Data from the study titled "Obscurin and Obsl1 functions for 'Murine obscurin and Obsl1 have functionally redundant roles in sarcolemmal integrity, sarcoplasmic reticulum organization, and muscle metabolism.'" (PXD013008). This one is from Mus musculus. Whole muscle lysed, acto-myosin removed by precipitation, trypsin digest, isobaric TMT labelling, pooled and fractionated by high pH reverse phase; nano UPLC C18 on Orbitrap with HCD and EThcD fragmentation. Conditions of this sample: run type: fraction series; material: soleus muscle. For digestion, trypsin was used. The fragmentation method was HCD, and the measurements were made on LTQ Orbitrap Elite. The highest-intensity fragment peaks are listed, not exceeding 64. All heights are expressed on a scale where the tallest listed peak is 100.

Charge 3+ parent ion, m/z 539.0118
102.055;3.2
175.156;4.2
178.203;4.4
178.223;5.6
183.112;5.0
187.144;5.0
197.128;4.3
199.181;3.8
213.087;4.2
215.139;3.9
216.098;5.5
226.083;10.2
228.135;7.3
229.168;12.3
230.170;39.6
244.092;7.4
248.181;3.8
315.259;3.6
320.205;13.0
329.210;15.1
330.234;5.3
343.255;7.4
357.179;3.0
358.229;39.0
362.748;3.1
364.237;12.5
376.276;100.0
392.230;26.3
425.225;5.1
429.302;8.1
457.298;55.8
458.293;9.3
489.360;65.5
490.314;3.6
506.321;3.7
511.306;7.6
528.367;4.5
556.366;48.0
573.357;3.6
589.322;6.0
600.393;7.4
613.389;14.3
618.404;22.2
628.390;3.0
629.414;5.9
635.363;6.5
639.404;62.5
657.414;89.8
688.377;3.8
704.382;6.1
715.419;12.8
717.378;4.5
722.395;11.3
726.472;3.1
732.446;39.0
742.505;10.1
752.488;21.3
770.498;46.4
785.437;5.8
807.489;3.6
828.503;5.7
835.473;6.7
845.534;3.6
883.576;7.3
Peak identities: y1 376.276, y2 489.360, y3 618.404, y4 732.446, y5 845.534, b1 358.229, b2 457.298, b3 556.366, b4 657.414, b5 770.498, b6 883.576, y3-H2O 600.393, y4-NH3 715.419, y5-NH3 828.503, b4-H2O 639.404, b5-H2O 752.488, a1 330.234, a2 429.302, a3 528.367, a5 742.505, internal-TL-CO 187.144, internal-TL-H2O 197.128, internal-TL 215.139, internal-NE-CO 216.098, internal-NE-H2O 226.083, internal-LN 228.135, internal-NE 244.092, internal-LNE 357.179, imm E 102.055, cleaved tag 230.170
Peptide call: (tmt)-QVVTLLNELK(tmt)
Confidence: 99%
Close rivals: none
Mass error: +0.9 ppm
Intensity explained: 76%
Observed mass: 1614.014 Da
Order not fixed by the main ion series: none